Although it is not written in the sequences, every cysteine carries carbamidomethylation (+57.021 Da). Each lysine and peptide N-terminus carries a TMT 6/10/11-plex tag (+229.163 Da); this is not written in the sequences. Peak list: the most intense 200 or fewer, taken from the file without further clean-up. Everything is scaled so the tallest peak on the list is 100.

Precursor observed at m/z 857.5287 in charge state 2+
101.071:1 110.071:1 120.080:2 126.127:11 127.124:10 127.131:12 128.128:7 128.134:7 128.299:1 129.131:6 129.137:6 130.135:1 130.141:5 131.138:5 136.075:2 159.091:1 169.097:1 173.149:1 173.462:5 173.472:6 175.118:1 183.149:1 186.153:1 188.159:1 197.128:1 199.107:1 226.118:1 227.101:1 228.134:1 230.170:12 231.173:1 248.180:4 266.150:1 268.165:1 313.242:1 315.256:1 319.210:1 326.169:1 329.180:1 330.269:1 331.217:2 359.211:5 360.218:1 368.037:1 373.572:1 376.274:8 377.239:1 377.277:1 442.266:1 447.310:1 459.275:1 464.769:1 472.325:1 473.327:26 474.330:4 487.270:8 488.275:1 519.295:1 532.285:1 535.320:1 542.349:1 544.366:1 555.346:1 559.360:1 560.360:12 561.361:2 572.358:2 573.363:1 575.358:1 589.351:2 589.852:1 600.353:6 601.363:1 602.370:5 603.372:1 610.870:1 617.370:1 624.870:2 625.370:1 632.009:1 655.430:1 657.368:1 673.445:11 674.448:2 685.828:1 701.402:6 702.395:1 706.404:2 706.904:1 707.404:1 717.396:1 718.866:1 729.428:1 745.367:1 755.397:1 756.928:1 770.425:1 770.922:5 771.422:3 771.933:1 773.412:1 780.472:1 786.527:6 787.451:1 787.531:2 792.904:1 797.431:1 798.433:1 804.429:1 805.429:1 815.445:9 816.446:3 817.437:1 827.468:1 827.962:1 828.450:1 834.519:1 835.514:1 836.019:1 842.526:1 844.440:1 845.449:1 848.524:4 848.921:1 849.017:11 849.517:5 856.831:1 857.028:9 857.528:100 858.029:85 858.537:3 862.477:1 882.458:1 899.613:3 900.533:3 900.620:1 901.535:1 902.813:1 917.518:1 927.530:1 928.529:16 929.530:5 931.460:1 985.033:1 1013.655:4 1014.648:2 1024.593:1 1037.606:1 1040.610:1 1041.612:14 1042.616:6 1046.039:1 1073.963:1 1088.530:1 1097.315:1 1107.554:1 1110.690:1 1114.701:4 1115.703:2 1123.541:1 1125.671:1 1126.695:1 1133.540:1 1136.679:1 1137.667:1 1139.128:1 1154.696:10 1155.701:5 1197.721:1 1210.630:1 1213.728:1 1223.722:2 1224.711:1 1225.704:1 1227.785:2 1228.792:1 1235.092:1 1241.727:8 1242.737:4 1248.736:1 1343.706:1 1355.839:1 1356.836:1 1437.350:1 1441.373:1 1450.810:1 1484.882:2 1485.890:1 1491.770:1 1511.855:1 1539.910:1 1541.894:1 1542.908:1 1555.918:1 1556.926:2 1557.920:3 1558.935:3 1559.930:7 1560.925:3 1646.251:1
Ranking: {"EQLTNLILSPK": "99%"}
Formula: C72[13C]8H138N16[15N]2O22 | Monoisotopic mass: 1713.0442 Da | Error: -0.8 ppm | Intensity explained: 79% | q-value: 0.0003 | Species: Chaetomium thermophilum
Fragment assignments: 101.071 (Imm-Q); 126.127 (tag reporter); 127.124 (tag reporter); 127.131 (tag reporter); 128.128 (tag reporter); 128.134 (tag reporter); 129.131 (tag reporter); 129.137 (tag reporter); 130.135 (tag reporter); 130.141 (tag reporter); 131.138 (tag reporter); 228.134 (internal NL); 230.170 (tag ion); 231.173 (tag ion isotope); 329.180 (internal LTN); 331.217 (a1); 359.211 (b1); 360.218 (b1 isotope); 376.274 (y1); 377.277 (y1 isotope); 442.266 (internal LTNL); 459.275 (a2); 473.327 (y2); 474.330 (y2 isotope); 487.270 (b2); 488.275 (b2 isotope); 542.349 (y3-H2O); 560.360 (y3); 561.361 (y3 isotope); 572.358 (a3); 573.363 (a3 isotope); 600.353 (b3); 655.430 (y4-H2O); 673.445 (y4); 674.448 (y4 isotope); 701.402 (b4); 786.527 (y5); 787.451 (a5); 787.531 (y5 isotope); 797.431 (b5-H2O); 798.433 (b5-H2O isotope); 815.445 (b5); 816.446 (b5 isotope); 848.524 (p-H2O++); 849.017 (p-NH3++); 849.517 (p-NH3++ isotope); 857.528 (p++); 858.029 (p++ isotope); 858.537 (p++ 2nd isotope); 899.613 (y6); 900.533 (a6); 900.620 (y6 isotope); 901.535 (a6 isotope); 928.529 (b6); 929.530 (b6 isotope); 1013.655 (y7); 1024.593 (b7-NH3); 1041.612 (b7); 1042.616 (b7 isotope); 1114.701 (y8); 1115.703 (y8 isotope); 1126.695 (a8); 1136.679 (b8-H2O); 1137.667 (b8-NH3); 1154.696 (b8); 1155.701 (b8 isotope); 1213.728 (a9); 1223.722 (b9-H2O); 1227.785 (y9); 1228.792 (y9 isotope); 1241.727 (b9); 1242.737 (b9 isotope); 1355.839 (y10); 1356.836 (y10 isotope)

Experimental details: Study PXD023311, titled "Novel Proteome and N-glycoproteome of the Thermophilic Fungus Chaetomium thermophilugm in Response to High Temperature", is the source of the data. Biological source: Thermochaetoides thermophila. Recorded for this sample: strain: CGMCC 3.17990; material: mycelium; medium: CCM medium; time: 3 days growth; temperature: 30, 50 and 55 °C mixed in one TMT set; fraction: 1. Cleaved with trypsin. Instrument: Q Exactive Plus (fragmentation by HCD).